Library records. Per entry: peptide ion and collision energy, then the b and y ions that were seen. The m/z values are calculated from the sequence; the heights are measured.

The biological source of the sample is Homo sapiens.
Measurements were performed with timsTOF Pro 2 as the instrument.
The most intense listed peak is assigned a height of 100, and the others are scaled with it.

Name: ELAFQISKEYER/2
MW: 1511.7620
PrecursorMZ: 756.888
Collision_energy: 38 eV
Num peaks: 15
243.134 40 b2
314.171 64 b3
461.239 43 b4
467.225 76 y3
589.298 53 b5
596.267 100 y4
702.382 60 b6
724.362 59 y5
811.394 99 y6
924.479 90 y7
1046.552 14 b9
1052.537 36 y8
1199.605 29 y9
1270.643 26 y10
1338.658 25 b11

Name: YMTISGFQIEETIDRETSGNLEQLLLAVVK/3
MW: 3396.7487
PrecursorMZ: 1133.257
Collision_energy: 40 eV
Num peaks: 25
295.111 74 b2
396.159 34 b3
529.371 59 y5
596.275 89 b5
653.296 14 b6
755.539 39 y7
883.598 34 y8
885.510 100 y16^2
892.930 63 b15^2
928.423 37 b8
957.451 69 b16^2
1012.640 19 y9
1050.089 34 y19^2
1114.610 64 y20^2
1179.132 76 y21^2
1235.674 14 y22^2
1299.703 16 y23^2
1322.116 31 b23^2
1373.237 46 y24^2
1383.821 17 y13
1401.748 70 y25^2
1445.264 47 y26^2
1501.806 46 y27^2
1552.330 14 y28^2
1626.329 17 b29^2

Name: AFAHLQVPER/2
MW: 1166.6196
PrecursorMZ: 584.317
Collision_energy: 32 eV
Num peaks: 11
401.214 77 y3
427.209 46 b4
500.283 43 y4
540.293 100 b5
628.341 79 y5
668.352 43 b6
741.425 100 y6
767.420 18 b7
878.484 18 y7
949.521 41 y8
993.515 41 b9

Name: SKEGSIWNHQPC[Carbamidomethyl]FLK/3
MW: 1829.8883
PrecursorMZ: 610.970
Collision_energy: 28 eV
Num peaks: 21
260.197 64 y2
345.177 11 b3
402.198 30 b4
407.265 24 y3
465.237 57 y7^2
489.230 11 b5
520.251 26 b9^2
522.258 37 y8^2
567.296 11 y4
584.281 46 b10^2
602.314 30 b6
615.298 68 y9^2
664.349 36 y5
671.840 100 y10^2
743.867 60 y12^2
786.357 27 b13^2
792.407 26 y6
808.388 41 y13^2
929.466 11 y7
1043.509 11 y8
1229.588 27 y9

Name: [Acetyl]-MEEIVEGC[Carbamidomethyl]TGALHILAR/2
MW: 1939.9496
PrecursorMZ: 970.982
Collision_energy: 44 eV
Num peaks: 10
359.240 76 y3
472.324 53 y4
609.383 100 y5
722.467 26 y6
951.573 34 y9
1111.604 26 y10
1168.625 63 y11
1297.668 61 y12
1332.581 29 b12
1396.737 32 y13

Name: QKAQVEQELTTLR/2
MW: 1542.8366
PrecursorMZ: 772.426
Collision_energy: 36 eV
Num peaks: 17
257.161 32 b2
288.203 18 y2
328.198 15 b3
389.251 100 y3
456.257 21 b4
490.298 43 y4
555.325 19 b5
603.382 34 y5
684.367 8 b6
732.425 27 y6
860.484 21 y7
941.469 32 b8
989.526 35 y8
1088.595 45 y9
1155.600 9 b10
1216.653 39 y10
1287.690 10 y11

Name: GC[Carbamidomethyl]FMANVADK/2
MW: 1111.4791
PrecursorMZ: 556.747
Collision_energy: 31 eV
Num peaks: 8
218.059 49 b2
333.177 46 y3
365.128 41 b3
432.245 100 y4
546.288 41 y5
617.325 82 y6
748.366 72 y7
895.434 64 y8

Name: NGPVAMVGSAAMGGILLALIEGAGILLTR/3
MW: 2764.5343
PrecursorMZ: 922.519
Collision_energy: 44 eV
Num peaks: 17
276.167 88 y2
389.251 15 y3
439.230 34 b5
502.335 76 y4
570.270 82 b6
615.419 33 y5
669.339 51 b7
672.440 60 y6
743.477 21 y7
800.499 30 y8
929.541 21 y9
1042.625 15 y10
1155.710 100 y11
1200.550 15 b14
1226.747 15 y12
1297.742 33 y27^2
1539.802 34 b17

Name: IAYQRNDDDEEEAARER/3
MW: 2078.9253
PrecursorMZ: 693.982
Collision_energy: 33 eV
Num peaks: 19
301.672 31 y5^2
366.193 48 y6^2
430.715 18 y7^2
431.214 45 b7^2
495.236 100 y8^2
531.300 9 y4
546.241 39 b9^2
552.749 8 y9^2
602.337 45 y5
610.763 26 b10^2
632.352 8 b5
724.798 41 y12^2
731.379 8 y6
746.394 8 b6
888.893 10 b15^2
953.414 40 b16^2
976.448 8 b8
1091.475 38 b9
1220.518 15 b10

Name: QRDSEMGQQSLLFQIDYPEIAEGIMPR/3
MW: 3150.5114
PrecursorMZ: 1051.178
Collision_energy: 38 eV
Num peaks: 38
272.172 8 y2
400.194 21 b3
403.212 37 y3
487.226 21 b4
516.296 40 y4
556.792 15 y10^2
573.318 27 y5
574.243 35 b10^2
616.269 7 b5
630.786 39 b11^2
638.324 38 y11^2
687.328 31 b12^2
702.360 32 y6
760.862 15 b13^2
773.397 17 y7
816.409 7 y14^2
824.891 15 b14^2
881.433 28 b15^2
886.482 8 y8
889.943 38 y15^2
932.389 26 b8
938.947 35 b16^2
1020.478 17 b17^2
1060.448 8 b9
1112.577 100 y10
1133.526 15 b19^2
1147.480 16 b10
1225.586 7 b21^2
1275.640 43 y11
1290.108 7 b22^2
1373.648 15 b12
1375.161 7 b24^2
1376.670 36 y24^2
1390.667 15 y12
1440.681 8 b25^2
1503.751 15 y13
1520.716 23 b13
1631.810 7 y14

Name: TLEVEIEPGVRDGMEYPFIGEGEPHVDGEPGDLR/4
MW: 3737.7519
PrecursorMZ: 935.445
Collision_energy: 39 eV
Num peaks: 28
215.139 41 b2
288.203 51 y2
344.182 74 b3
443.250 46 b4
557.304 21 y5
572.293 43 b5
596.291 100 y11^2
685.377 9 b6
689.323 26 y13^2
698.359 19 b13^2
743.368 47 y7
753.845 9 y14^2
782.355 54 y15^2
814.419 41 b7
828.401 9 b15^2
838.897 10 y16^2
858.395 21 y8
909.933 48 b16^2
912.432 46 y17^2
957.464 50 y9
960.958 11 y18^2
1042.490 21 y19^2
1088.535 11 b19^2
1191.575 44 y11
1201.042 24 y22^2
1320.618 20 y12
1377.639 38 y13
1441.189 20 b26^2

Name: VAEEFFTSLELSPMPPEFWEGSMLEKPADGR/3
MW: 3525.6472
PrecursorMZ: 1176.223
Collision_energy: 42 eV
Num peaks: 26
232.140 44 y2
429.198 34 b4
508.763 30 y9^2
515.257 35 y5
576.266 8 b5
645.311 19 y12^2
723.335 35 b6
824.383 40 b7
876.406 8 y15^2
885.479 8 y8
911.415 18 b8
973.459 37 y17^2
1024.499 19 b9
1038.979 10 y18^2
1087.506 89 y19^2
1131.022 100 y20^2
1153.541 38 b10
1187.564 32 y21^2
1252.085 25 y22^2
1266.625 21 b11
1308.627 30 y23^2
1352.143 32 y24^2
1353.657 8 b12
1402.667 59 y25^2
1476.201 9 y26^2
1581.750 59 b14